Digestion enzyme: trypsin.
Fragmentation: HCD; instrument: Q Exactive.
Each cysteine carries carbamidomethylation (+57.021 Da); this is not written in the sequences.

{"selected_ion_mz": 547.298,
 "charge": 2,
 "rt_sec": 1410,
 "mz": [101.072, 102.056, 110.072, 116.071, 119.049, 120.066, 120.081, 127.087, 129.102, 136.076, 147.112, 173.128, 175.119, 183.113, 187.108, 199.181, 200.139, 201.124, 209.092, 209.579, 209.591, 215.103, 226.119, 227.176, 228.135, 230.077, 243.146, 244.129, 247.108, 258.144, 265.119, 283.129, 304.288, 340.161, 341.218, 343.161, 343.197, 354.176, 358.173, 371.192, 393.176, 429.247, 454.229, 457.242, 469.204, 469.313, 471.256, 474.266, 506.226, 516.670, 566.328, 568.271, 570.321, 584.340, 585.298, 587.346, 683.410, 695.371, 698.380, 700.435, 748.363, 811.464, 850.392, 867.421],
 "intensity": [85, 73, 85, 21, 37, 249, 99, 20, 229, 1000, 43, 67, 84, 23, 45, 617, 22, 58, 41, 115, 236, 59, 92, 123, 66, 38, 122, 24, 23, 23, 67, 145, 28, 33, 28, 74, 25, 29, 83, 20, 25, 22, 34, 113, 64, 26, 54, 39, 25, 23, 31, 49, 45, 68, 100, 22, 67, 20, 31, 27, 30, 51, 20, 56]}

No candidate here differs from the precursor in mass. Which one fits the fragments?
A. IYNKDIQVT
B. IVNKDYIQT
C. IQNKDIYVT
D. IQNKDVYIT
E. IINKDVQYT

Choice E (IINKDVQYT). Ion types: b and y; matched: 1 for A, 2 for B, 1 for C, 2 for D and 9 for E.

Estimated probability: 99%
Annotation:
immonium Y	136.076
a2	199.181
y1	120.066
y2	283.129
b2	227.176
int(NK)	243.146
int(NKDV)	457.242
immonium Q	101.072
int(NKD)	358.173
int(DVQ)	343.161
y1-18	102.056
b5	584.340
y2-18	265.119
b6	683.410
int(IN)	228.135
int(DV)	215.103
y7	867.421
int(INKD)	471.256
b7	811.464
int(DV-28)	187.108
b5-18	566.328
b3	341.218
b4	469.313
y3-18	393.176
int(KDV)	343.197
int(DVQY)	506.226
int(KD)	244.129
int(IN-28)	200.139
y7-17	850.392